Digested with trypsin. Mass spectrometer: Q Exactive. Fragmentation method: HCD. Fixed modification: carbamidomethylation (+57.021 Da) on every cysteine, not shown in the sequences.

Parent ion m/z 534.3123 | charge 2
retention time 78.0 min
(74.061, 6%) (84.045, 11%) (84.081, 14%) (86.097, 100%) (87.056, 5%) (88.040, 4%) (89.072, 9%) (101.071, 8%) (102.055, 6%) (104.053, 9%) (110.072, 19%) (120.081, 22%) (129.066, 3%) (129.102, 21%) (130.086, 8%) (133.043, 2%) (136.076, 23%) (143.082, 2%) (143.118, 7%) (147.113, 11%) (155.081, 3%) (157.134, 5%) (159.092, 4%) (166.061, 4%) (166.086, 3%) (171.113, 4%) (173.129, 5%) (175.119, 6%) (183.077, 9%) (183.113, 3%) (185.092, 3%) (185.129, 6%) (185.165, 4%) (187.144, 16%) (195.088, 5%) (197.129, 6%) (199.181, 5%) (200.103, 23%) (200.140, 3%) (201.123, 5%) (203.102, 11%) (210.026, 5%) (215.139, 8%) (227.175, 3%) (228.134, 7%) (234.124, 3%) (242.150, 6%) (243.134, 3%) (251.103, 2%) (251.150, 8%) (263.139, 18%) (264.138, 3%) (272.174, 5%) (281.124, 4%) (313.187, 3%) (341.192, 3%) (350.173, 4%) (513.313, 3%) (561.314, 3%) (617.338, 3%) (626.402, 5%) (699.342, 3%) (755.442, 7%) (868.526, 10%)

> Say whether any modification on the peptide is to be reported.
Modifications to report: none.

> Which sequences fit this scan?
AQIEIQIPR
Est. probability: 0.99
Runners-up: none

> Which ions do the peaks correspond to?
| m/z | ion |
|---|---|
| 86.097 | imm(L/I) |
| 200.103 | b2 |
| 84.045 | imm(E-H2O) |
| 868.526 | y7 |
| 183.077 | b2-NH3 |
| 101.071 | imm(Q) |
| 755.442 | y6 |
| 175.119 | y1 |
| 102.055 | imm(E) |
| 626.402 | y5 |
| 272.174 | y2 |
| 513.313 | y4 |
| 313.187 | b3 |